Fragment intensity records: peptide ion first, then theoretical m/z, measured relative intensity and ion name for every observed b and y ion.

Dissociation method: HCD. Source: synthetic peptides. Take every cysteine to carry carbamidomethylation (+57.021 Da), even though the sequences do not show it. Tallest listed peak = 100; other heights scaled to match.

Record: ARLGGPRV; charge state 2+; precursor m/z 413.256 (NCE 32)
118.086 8 y1
228.146 23 b2
354.717 38 b7 2+
398.251 15 b4
428.262 15 y4
455.272 85 b5
485.283 69 y5
598.367 100 y6

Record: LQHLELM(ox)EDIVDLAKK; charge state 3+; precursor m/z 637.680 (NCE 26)
147.113 13 y1
242.150 26 b2
337.216 6 y6 2+
346.245 4 y3
379.209 12 b3
441.231 4 b7 2+
451.271 4 y8 2+
459.329 6 y4
492.293 4 b4
505.752 6 b8 2+
563.266 50 b9 2+
574.356 26 y5
589.310 4 y10 2+
619.808 4 b10 2+
621.336 16 b5
673.424 54 y6
710.374 6 y12 2+
726.856 6 b12 2+
734.420 21 b6
766.916 24 y13 2+
786.508 18 y7
835.445 100 y14 2+
881.455 15 b7
901.535 22 y8
1010.498 4 b8
1030.578 24 y9
1125.525 22 b9

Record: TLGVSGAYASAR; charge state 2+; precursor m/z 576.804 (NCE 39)
175.119 93 y1
215.139 63 b2
246.156 8 y2
272.160 66 b3
333.188 8 y3
404.225 12 y4
567.289 15 y5
638.326 9 y6
695.347 36 y7
782.379 100 y8
881.448 13 y9
938.469 87 y10

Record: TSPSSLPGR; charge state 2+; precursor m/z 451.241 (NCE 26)
189.087 7 b2
329.193 7 y3
357.201 100 y7 2+
400.717 2 y8 2+
442.277 2 y4
529.309 11 y5
616.341 14 y6
713.394 22 y7

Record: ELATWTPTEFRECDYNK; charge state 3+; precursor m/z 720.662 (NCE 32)
147.113 12 y1
243.134 29 b2
261.156 15 y2
270.127 3 y4 2+
314.171 6 b3
415.219 3 b4
424.219 20 y3
539.246 4 y4
566.248 4 y8 2+
630.769 3 y9 2+
681.293 7 y10 2+
699.277 3 y5
729.820 100 y11 2+
780.343 59 y12 2+
828.319 1 y6
873.383 19 y13 2+
923.907 11 y14 2+
950.415 5 b15 2+
959.425 13 y15 2+
984.420 2 y7
1131.489 6 y8
1260.531 4 y9
1361.579 4 y10
1458.632 24 y11
1559.679 4 y12

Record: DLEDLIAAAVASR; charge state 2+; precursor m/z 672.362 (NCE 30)
175.119 2 y1
229.118 27 b2
262.151 4 y2
333.188 10 y3
358.161 15 b3
432.257 12 y4
473.188 37 b4
503.294 23 y5
574.331 31 y6
586.272 24 b5
645.368 100 y7
699.356 4 b6
758.452 58 y8
770.393 4 b7
871.536 15 y9
986.563 26 y10
1115.605 9 y11

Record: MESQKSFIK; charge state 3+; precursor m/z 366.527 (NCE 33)
147.113 100 y1
260.197 40 y2
261.090 14 b2
311.700 1 y5 2+
348.122 2 b3
375.729 1 y6 2+
407.265 16 y3
419.245 14 y7 2+
483.766 3 y8 2+
494.297 42 y4
622.392 26 y5
691.308 1 b6
750.451 3 y6
837.483 3 y7

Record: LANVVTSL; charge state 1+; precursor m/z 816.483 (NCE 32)
185.128 11 b2
219.134 5 y2
299.171 100 b3
320.182 4 y3
398.240 74 b4
419.250 1 y4
497.308 15 b5
598.356 6 b6
685.388 2 b7

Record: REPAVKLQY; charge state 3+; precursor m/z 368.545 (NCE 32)
182.081 30 y1
286.151 100 b2
310.140 2 y2
341.206 2 b6 2+
383.204 34 b3
397.748 10 b7 2+
454.241 56 b4
551.319 7 y4
553.309 44 b5
650.387 5 y5
681.404 11 b6

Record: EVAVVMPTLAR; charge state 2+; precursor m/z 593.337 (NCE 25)
175.119 1 y1
229.118 23 b2
279.174 3 y5 2+
300.155 33 b3
344.694 3 y6 2+
394.228 1 y7 2+
399.224 24 b4
498.292 11 b5
557.341 60 y5
629.333 3 b6
688.381 64 y6
787.449 100 y7
886.518 22 y8
957.555 41 y9

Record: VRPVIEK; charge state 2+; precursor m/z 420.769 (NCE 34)
147.113 67 y1
226.653 1 b4 2+
256.177 31 b2
276.155 18 y2
293.184 2 y5 2+
347.716 2 b6 2+
353.230 5 b3
371.235 2 y6 2+
389.239 7 y3
452.298 100 b4
488.308 2 y4
565.382 90 b5
585.361 15 y5
694.425 80 b6
741.462 2 y6

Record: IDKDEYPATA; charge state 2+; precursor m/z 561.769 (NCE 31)
191.103 100 y2
229.118 14 b2
262.140 5 y3
357.213 3 b3
359.193 45 y4
382.677 4 b6 2+
431.203 17 b7 2+
466.722 5 b8 2+
472.240 11 b4
517.245 13 b9 2+
522.256 8 y5
601.283 10 b5
764.346 72 b6
861.399 5 b7
894.420 9 y8
932.436 55 b8
1009.447 13 y9

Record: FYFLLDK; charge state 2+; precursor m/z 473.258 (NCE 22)
147.113 2 y1
262.140 5 y2
311.139 29 b2
375.224 7 y3
399.723 2 y6 2+
458.207 4 b3
488.308 11 y4
571.292 1 b4
635.376 100 y5
798.440 21 y6

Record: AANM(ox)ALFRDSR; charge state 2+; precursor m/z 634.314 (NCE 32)
143.081 2 b2
175.119 8 y1
257.124 6 b3
262.151 100 y2
377.178 2 y3
432.738 2 y7 2+
1006.477 19 b9